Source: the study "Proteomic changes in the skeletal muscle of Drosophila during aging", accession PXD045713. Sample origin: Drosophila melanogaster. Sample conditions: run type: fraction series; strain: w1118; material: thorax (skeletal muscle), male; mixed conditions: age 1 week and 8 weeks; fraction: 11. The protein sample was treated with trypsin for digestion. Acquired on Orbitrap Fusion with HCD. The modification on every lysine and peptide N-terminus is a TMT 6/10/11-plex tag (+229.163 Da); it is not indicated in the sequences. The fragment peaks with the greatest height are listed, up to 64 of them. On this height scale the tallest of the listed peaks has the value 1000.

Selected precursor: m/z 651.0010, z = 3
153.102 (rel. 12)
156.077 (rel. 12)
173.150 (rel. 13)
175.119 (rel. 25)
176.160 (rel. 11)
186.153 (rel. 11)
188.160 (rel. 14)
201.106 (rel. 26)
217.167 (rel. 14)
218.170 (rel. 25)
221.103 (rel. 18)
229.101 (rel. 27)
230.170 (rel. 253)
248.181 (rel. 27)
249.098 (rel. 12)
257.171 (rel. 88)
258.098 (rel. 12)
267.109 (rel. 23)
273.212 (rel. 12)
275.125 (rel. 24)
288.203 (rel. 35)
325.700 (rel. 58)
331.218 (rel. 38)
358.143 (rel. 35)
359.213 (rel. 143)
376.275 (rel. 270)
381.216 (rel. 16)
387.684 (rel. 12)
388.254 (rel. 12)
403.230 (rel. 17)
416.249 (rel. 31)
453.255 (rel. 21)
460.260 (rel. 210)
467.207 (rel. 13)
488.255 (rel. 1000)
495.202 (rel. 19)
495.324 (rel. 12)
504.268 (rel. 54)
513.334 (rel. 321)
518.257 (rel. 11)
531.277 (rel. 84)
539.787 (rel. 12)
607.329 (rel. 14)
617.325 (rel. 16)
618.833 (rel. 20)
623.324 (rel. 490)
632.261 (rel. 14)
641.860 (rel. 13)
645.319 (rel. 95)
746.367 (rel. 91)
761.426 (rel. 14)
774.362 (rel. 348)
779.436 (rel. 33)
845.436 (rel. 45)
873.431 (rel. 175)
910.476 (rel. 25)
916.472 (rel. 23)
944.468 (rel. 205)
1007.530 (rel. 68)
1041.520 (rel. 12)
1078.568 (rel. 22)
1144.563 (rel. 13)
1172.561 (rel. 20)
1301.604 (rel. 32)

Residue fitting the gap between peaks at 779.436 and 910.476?
The spacing comes out at 131.040. That corresponds to methionine (M), residue mass 131.040.

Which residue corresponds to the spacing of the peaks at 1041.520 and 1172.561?
The gap is 131.041, which matches methionine (M), residue mass 131.040.

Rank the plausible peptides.
1. WDNEVAPMEHHK (0.99)

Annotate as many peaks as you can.
ion	m/z
internal-PM-CO	201.11
internal-PM	229.10
whole tag	230.17
internal-EH-H2O	249.10
y2(2+)	257.17
internal-EH	267.11
internal-HH	275.13
y3(2+)	325.70
internal-PME	358.14
y1	376.28
y4-H2O(2+)	381.22
a1	388.25
b1	416.25
internal-PMEH	495.20
y2-H2O	495.32
y6(2+)	504.27
y2	513.33
b2	531.28
y7(2+)	539.79
a3	617.33
internal-PMEHH	632.26
b3	645.32
a4	746.37
y4-H2O	761.43
b4	774.36
y4	779.44
a5	845.44
b5	873.43
y5	910.48
a6	916.47
b6	944.47
y6	1007.53
b7	1041.52
y7	1078.57
a8	1144.56
b8	1172.56
b9	1301.60

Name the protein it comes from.
RE12806p (SmydA-3, Q9VKN9), residues 135 to 146.

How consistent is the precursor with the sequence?
With a calculated m/z of 651.0014, the error comes to -0.6 ppm.